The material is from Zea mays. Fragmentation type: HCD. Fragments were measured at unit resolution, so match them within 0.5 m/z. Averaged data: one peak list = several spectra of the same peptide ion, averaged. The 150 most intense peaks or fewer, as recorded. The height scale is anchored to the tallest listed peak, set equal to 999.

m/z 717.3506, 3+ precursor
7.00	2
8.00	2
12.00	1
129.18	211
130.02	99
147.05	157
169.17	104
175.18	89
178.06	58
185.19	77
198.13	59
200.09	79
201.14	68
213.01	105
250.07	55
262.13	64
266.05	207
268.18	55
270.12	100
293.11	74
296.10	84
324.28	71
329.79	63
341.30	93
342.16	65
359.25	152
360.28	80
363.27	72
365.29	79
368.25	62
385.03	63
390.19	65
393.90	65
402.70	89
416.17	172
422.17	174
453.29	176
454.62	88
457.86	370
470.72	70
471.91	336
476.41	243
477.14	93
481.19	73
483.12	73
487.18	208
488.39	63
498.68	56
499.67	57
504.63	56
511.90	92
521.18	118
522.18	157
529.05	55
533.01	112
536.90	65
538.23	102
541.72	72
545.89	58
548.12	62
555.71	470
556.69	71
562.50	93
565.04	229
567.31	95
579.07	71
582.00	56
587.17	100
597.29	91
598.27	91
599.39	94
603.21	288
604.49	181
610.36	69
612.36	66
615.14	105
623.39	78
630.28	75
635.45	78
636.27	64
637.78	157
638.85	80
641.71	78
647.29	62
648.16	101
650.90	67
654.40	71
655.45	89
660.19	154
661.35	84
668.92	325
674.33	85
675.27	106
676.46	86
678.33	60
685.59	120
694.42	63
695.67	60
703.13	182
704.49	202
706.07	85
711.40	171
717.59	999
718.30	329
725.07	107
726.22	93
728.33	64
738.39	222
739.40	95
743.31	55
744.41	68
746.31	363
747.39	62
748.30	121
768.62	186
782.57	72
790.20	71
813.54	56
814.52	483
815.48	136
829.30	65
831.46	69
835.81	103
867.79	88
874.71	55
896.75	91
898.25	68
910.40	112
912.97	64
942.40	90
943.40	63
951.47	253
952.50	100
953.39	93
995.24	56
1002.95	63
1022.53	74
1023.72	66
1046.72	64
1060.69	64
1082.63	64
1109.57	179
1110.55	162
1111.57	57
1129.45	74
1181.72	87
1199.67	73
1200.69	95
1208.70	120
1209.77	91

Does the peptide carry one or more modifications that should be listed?
No modification to report.

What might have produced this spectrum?
LDDHGHAPVVSAHAQQAGPDK
Conf.: 0.99

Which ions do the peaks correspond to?
129.18 y_1-H2O+ | 147.05 y_1+ | 262.13 y_2+ | 359.25 y_3+ | 416.17 y_4+ | 422.17 b_8++ | 471.91 b_9++ | 476.41 y_9++ | 481.19 b_4+ | 487.18 y_5+ | 511.90 y_10++ | 521.18 b_10++ or b_5-NH3+ | 538.23 b_5+ | 565.04 b_11++ | 603.21 y_18+++ | 654.40 y_13++ | 668.92 b_13++ or b_20+++ | 675.27 b_6+ | 703.13 y_14++ | 704.49 b_14++ | 711.40 precursor-H2O+++ | 728.33 b_7-H2O+ | 738.39 y_15++ | 743.31 y_7+ | 746.31 b_7+ | 747.39 b_7+ 13C | 768.62 b_15++ | 814.52 y_8+ | 815.48 y_8+ 13C | 942.40 b_9+ | 943.40 b_9+ 13C | 951.47 y_9+ | 952.50 y_9+ 13C | 1022.53 y_10+ | 1109.57 y_11+ | 1199.67 b_12+ | 1208.70 y_12+ | 1209.77 y_12+ 13C

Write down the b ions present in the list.
b4, b5, b6, b7, b8, b9, b11, b12, b14 and b15.

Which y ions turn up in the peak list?
y1, y2, y3, y4, y5, y7, y8, y9, y10, y11, y12, y13, y14, y15 and y18.

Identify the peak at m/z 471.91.
That's b_9++ at m/z 471.91, in other words the first 9 residues (LDDHGHAPV), charge 2+.